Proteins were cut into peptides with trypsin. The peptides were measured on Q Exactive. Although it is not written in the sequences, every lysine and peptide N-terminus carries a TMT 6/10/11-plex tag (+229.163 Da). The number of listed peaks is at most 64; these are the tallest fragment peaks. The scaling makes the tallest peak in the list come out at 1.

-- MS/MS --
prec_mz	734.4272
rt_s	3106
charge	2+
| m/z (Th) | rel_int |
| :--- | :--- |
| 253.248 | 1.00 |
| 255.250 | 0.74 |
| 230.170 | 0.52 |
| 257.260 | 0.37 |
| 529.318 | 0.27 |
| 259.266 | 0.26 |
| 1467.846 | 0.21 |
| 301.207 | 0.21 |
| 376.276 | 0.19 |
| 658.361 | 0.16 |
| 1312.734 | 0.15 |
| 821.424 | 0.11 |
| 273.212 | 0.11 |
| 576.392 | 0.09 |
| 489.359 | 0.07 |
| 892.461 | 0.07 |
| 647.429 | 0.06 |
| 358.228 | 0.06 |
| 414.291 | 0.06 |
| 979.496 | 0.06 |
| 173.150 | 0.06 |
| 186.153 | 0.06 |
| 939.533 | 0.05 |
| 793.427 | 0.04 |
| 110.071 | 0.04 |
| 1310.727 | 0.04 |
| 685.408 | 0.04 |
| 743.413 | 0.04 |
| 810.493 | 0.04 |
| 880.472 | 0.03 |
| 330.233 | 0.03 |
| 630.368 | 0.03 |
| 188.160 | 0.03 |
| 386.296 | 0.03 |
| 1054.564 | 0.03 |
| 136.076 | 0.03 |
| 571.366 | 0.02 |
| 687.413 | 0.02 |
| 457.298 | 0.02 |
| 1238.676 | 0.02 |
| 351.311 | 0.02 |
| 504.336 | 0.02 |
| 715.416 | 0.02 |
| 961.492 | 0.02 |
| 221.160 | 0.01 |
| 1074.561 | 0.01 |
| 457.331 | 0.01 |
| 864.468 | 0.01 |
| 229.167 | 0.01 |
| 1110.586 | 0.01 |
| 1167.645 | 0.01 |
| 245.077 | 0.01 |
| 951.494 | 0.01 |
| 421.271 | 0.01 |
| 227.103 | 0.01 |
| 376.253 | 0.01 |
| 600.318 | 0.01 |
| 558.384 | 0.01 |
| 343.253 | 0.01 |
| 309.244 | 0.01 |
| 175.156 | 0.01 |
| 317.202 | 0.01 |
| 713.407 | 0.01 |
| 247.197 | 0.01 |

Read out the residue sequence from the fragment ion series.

The precursor ion (m/z 734.4272, charge 2+) has a neutral mass of 1466.840 Da.

y ladder, starting at 19.018 for water plus a proton, read from the C-terminus:
y1 376.276: +357.258 = K(+229.16)
y2 489.359: +113.083 = L/I
y3 576.392: +87.033 = S
y4 647.429: +71.037 = A
y5 810.493: +163.064 = Y
y6 939.533: +129.040 = E
y7 1054.564: +115.031 = D
y8 1167.645: +113.081 = L/I
From the end of the y ladder to the whole peptide (MH+): 300.20 = A with the terminal +229.16

The b series is read from the N-terminus and starts from a proton (1.007):
b1 301.207: +300.200 = A with the terminal +229.16
b2 414.291: +113.084 = L/I
b3 529.318: +115.027 = D
b4 658.361: +129.043 = E
b5 821.424: +163.063 = Y
b6 892.461: +71.037 = A
b7 979.496: +87.035 = S
MH+ minus water minus the last b ion: 470.34 = tentatively K(+229.16) + L/I, order unknown

The matched peptide is AIDEYASLK, calculated mass 1466.839 Da. Telling L from I takes more than these masses.

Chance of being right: 99%
Matched peaks: Y immonium = 136.076, tag ion = 230.170, a1 = 273.212, b1 = 301.207, y1 = 376.276, a2 = 386.296, b2 = 414.291, y2 = 489.359, b3 = 529.318, y3-H2O = 558.384, y3 = 576.392, a4 = 630.368, y4 = 647.429, b4 = 658.361, a5 = 793.427, y5 = 810.493, b5 = 821.424, a6 = 864.468, b6 = 892.461, y6 = 939.533, a7 = 951.494, b7 = 979.496, y7 = 1054.564, b8-H2O = 1074.561, y8 = 1167.645, prec = 1467.846